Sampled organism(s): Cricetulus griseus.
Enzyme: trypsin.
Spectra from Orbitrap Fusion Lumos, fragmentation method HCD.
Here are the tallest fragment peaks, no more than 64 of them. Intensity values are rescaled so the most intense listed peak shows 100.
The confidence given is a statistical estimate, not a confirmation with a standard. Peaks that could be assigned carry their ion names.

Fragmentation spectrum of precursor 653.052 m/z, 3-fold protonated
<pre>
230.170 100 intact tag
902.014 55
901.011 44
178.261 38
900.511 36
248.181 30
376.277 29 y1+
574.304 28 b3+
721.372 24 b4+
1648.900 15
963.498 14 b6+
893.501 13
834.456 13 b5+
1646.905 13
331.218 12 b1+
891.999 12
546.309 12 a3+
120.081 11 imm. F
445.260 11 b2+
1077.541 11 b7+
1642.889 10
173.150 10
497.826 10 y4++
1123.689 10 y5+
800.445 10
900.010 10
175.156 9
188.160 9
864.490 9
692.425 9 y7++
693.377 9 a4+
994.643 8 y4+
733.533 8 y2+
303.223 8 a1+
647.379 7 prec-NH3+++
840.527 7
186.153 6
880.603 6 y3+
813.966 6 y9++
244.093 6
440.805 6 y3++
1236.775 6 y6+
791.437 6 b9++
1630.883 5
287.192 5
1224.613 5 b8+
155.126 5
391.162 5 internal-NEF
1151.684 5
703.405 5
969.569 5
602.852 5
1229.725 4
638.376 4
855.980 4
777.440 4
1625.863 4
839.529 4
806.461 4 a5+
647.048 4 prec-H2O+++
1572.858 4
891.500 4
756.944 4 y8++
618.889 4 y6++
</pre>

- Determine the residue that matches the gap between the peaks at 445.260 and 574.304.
  The spacing comes out at 129.044. That corresponds to glutamate (E), residue mass 129.043.

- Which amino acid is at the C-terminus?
  Lysine (K)

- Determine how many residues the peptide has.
  10 amino acid residues.

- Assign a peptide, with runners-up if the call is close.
  [TMT6plex]-TNEFLENFK[TMT6plex]K[TMT6plex]
How sure: high

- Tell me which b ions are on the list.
  b1, b2, b3, b4, b5, b6, b7, b8 and b9.